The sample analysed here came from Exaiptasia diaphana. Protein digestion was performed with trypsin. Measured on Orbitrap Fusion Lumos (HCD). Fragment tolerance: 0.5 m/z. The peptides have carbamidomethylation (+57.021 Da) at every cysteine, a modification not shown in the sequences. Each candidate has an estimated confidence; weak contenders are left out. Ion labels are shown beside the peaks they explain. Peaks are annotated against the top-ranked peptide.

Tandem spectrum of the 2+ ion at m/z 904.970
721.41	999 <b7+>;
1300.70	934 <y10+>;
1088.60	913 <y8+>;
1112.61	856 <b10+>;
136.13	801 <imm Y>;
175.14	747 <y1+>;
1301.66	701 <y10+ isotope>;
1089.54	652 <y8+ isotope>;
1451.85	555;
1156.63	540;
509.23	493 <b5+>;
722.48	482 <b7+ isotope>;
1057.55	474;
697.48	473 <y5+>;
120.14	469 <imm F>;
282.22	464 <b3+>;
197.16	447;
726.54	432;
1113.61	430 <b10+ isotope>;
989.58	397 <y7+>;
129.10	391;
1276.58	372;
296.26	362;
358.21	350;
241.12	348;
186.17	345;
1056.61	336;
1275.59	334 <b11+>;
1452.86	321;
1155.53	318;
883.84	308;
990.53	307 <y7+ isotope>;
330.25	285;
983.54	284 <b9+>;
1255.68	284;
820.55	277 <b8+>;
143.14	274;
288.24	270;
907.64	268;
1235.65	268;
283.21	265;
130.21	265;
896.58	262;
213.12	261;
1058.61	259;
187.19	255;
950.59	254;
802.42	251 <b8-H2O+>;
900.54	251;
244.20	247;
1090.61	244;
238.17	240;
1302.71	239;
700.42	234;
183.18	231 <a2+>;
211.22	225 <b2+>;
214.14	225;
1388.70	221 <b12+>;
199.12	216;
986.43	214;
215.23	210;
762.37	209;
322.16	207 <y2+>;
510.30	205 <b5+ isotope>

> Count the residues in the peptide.
Its length is 15 residues.

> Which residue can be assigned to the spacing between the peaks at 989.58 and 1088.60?
The gap comes to 99.02. The residue that fits is valine (V), residue mass 99.07.

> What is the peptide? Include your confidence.
[-17.0265]-QVAARPDVYEYIVFR
Chance of being right: 99%
Other possibilities: none close

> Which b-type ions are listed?
b2, b3, b5, b7, b8, b9, b10, b11 and b12.